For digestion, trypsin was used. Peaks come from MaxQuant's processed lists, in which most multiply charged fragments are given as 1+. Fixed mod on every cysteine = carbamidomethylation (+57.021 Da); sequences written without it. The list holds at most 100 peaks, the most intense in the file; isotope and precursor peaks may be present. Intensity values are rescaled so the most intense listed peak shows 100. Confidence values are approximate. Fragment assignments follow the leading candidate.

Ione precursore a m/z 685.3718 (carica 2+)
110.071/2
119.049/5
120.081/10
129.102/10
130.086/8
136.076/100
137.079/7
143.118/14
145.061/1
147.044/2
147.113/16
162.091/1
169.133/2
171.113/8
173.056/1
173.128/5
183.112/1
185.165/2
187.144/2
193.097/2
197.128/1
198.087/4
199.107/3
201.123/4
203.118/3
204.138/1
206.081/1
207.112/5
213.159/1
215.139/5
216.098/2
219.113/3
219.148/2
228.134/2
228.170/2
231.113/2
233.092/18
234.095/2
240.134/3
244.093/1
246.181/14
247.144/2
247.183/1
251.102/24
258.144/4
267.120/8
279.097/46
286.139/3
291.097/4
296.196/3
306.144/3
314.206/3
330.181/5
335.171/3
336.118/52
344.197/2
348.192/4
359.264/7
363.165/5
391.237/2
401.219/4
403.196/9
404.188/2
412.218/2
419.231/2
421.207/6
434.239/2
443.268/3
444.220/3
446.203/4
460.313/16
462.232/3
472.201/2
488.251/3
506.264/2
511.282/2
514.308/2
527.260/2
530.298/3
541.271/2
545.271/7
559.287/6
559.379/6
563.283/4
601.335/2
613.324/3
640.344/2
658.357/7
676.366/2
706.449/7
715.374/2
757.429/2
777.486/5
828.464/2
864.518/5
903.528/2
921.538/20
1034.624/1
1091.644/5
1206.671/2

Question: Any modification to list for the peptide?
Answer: None.

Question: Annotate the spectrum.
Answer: y(1) = 147.113, y(2) = 246.181, y(3) = 359.264, y(4) = 460.313, y(5) = 559.379, y(6) = 706.449, y(7) = 777.486, y(8) = 864.518, y(9) = 921.538, y(10) = 1034.624, y(11) = 1091.644, y(12) = 1206.671, b(2) = 279.097, b(3) = 336.118, y(1)-H2O = 129.102, y(1)-NH3 = 130.086, y(2)-H2O = 228.170, y(9)-H2O = 903.528, a(2) = 251.102, prec-H2O^2 = 676.366, internal GL-CO = 143.118, internal GS = 145.061, internal GL = 171.113, internal DG = 173.056, internal VT-CO = 173.128, internal VT-H2O = 183.112, internal IV-CO = 185.165, internal TI-CO = 187.144, internal TI-H2O = 197.128, internal GSA-H2O = 198.087, internal VT = 201.123, internal IV = 213.159, internal TI = 215.139, internal GSA = 216.098, internal AF = 219.113, internal FV-CO = 219.148, internal GLG = 228.134, internal LGS-H2O = 240.134, internal FV = 247.144, internal LGS = 258.144, internal DGL = 286.139, internal VTI-H2O = 296.196, internal SAF = 306.144, internal VTI = 314.206, internal FVT-H2O = 330.181, internal FVT = 348.192, internal GSAF = 363.165, internal AFVT = 419.231, Imm-F = 120.081, Imm-Y = 136.076, Imm-Y M+1 = 137.079, y(2) M+1 = 247.183

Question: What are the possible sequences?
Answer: YDGLGSAFVTIVK
Confidence in the match: 99%

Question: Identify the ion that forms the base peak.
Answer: m/z 136.076 is due to Imm-Y, that is, the immonium ion of tyrosine.